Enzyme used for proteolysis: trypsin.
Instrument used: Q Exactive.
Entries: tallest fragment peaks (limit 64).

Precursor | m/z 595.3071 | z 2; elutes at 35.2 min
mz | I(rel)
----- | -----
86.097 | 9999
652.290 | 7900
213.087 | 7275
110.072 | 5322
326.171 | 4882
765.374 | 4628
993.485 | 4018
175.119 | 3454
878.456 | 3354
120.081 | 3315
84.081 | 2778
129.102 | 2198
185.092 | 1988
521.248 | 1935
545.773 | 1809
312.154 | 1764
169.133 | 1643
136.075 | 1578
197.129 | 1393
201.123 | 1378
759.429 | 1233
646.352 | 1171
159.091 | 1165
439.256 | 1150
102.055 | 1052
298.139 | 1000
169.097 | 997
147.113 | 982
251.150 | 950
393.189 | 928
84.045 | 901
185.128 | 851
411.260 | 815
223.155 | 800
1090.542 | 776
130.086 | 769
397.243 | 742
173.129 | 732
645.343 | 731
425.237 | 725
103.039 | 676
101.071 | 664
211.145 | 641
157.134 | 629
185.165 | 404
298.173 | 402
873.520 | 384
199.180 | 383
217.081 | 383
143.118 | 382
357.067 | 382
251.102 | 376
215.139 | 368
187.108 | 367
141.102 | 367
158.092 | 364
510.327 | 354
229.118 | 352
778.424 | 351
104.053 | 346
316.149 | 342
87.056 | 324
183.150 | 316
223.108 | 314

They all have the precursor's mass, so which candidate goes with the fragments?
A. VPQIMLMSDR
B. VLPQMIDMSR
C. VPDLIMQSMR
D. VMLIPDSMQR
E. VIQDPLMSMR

C.

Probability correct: 0.99
Labelled peaks:
* 86.097 = immonium L/I
* 652.290 = y5
* 213.087 = int. PD
* 326.171 = int. PDL
* 765.374 = y6
* 993.485 = y8
* 175.119 = y1
* 878.456 = y7
* 185.092 = int. PD-CO
* 521.248 = y4
* 545.773 = y9^2+
* 312.154 = b3
* 169.133 = a2
* 197.129 = b2
* 201.123 = int. DL-CO
* 439.256 = int. PDLI
* 393.189 = y3
* 84.045 = immonium Q-NH3
* 1090.542 = y9
* 397.243 = a4
* 425.237 = b4
* 101.071 = immonium Q
* 158.092 = y1-NH3
* 229.118 = int. DL
* 104.053 = immonium M